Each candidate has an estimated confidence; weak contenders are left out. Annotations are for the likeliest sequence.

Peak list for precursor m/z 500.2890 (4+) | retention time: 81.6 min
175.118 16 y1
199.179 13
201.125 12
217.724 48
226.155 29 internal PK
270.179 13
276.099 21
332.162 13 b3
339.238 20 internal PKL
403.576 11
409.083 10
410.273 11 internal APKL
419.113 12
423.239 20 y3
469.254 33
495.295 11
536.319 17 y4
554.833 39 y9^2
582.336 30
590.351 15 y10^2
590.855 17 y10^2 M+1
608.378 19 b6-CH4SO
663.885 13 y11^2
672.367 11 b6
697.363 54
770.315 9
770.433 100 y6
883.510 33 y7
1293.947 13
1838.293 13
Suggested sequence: M[Oxidation]ALLNIFAPKLPHLFTR
Certainty: 99%
Modified residues: oxidation on M1; Monoisotopic mass: 1997.1285 Da; Explained intensity: 55%; From protein: HECT domain E3 ubiquitin protein ligase 4 (Hectd4, E9Q2E4); Position in protein: 2873-2889; Protein's organism: Mus musculus; Observed mass: 1997.127 Da; Order taken from the database: M1-L3, L4-I6, P9-K10, P12-H13, F15-T16

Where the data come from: Organism(s): Mus musculus. Experimental condition: strain: NRAS-mutated mouse melanoma cells; material: cultured melanoma cells; medium: HAM F-12 with 10% fetal bovine serum; extract: anti-ARAF immunoprecipitation, on-bead tryptic digest. The digesting enzyme was trypsin. Setup: Q Exactive HF-X, HCD.